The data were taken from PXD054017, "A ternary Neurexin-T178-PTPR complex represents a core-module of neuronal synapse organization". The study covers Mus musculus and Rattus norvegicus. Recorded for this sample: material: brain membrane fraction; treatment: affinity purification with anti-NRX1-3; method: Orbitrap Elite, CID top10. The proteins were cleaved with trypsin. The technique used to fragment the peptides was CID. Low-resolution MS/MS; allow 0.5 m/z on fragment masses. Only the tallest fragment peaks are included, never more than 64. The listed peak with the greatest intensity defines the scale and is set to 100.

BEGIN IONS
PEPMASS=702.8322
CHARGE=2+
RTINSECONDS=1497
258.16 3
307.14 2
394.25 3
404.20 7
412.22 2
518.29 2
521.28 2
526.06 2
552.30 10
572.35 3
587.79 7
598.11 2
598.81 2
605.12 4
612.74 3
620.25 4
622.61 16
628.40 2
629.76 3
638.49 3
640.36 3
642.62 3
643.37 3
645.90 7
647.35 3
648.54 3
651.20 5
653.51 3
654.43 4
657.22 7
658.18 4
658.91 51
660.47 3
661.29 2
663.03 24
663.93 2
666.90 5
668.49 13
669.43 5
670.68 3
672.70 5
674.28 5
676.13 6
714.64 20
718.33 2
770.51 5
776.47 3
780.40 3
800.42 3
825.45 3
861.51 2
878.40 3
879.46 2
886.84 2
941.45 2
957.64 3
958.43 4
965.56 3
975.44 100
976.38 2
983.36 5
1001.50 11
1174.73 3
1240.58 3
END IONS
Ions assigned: 307.14 (y2), 404.20 (y3), 412.22 (b4-H2O), 518.29 (y4), 552.30 (y9 2+), 605.12 (y5), 718.33 (y6), 800.42 (b7), 878.40 (y7), 958.43 (y8-NH3), 975.44 (y8), 976.38 (y8 iso1), 1001.50 (b9), 1240.58 (b11-H2O)
Top candidate: ETAKPC(cam)LSNPC(cam)K
Certainty: high
Precursor mass error: -2.8 ppm
Bond coverage: 8 of 11
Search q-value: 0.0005